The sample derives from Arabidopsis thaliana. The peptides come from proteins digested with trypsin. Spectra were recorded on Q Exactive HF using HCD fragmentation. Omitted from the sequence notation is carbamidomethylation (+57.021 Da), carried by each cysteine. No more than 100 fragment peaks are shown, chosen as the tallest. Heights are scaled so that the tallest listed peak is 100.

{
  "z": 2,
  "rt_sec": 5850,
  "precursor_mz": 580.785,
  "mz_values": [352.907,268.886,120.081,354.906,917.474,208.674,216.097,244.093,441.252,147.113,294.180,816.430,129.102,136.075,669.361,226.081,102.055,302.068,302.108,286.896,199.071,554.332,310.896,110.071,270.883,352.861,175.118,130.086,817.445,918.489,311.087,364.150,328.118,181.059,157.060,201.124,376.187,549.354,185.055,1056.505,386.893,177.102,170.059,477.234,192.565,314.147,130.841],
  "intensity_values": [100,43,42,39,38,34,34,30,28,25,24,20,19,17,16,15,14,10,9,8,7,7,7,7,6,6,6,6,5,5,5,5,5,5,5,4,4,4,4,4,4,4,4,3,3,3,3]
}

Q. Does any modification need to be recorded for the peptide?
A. No, nothing to report.

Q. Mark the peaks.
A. 147.113 = y1 | 294.180 = y2 | 441.252 = y3 | 554.332 = y4 | 669.361 = y5 | 816.430 = y6 | 917.474 = y7 | 244.093 = b2 | 129.102 = y1-H2O | 130.086 = y1-NH3 | 226.081 = b2-H2O | 328.118 = b3-NH3 | 216.097 = a2 | 364.150 = int(TFD) | 376.187 = int(FDI) | 477.234 = int(TFDI) | 102.055 = imm E | 120.081 = imm F

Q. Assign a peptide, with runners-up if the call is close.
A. {"NETFDIFFK": 0.99}

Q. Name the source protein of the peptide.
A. NAD-dependent protein deacetylase SRT1 (SRT1, Q9FE17), residues 343 to 351; the same sequence is also encoded elsewhere (other genes: 1).